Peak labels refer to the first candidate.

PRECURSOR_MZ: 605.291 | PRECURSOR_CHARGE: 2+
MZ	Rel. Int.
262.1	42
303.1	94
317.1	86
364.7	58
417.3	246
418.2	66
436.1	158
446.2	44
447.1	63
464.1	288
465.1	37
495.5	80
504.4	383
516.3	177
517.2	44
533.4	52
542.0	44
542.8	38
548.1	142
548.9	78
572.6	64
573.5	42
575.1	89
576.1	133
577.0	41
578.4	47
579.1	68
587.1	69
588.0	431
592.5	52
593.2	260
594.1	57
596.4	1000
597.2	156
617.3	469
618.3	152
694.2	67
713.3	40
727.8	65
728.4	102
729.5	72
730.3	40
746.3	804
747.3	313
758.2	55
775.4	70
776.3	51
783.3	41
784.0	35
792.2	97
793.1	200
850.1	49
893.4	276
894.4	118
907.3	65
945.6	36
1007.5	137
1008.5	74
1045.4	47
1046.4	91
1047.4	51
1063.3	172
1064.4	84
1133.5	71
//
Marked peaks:
303.1 → y3
417.3 → y4
516.3 → y5
617.3 → y6
746.3 → y7
893.4 → y8
1007.5 → y9
504.4 → y9++
317.1 → b3
464.1 → b4
593.2 → b5
694.2 → b6
907.3 → b8
1063.3 → b10
728.4 → y7-H2O
446.2 → b4-H2O
447.1 → b4-NH3
575.1 → b5-H2O
576.1 → b5-NH3
775.4 → b7-H2O
1045.4 → b10-H2O
1046.4 → b10-NH3
436.1 → a4
596.4 → precursor-H2O++
418.2 → y4 isotope
465.1 → b4 isotope
517.2 → y5 isotope
577.0 → b5-NH3 isotope
594.1 → b5 isotope
618.3 → y6 isotope
747.3 → y7 isotope
894.4 → y8 isotope
1008.5 → y9 isotope
1047.4 → b10-NH3 isotope
1064.4 → b10 isotope
Top hit: SDNFETVNGVK (99%)
Molecular formula: C51H80N14O20
Monoisotopic mass: 1208.5673 Da
Cleavages seen: 8 of 10
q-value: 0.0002
Stretches of unproven order: S1-D2, G9-V10

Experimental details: Organism(s): Ceratopteris richardii. Sample details: run type: fraction series; material: frond extract; extract: native extract, size exclusion chromatography. The proteins had been digested by trypsin. Data acquired on Orbitrap Fusion. MS2 resolution: low (0.5 m/z tolerance).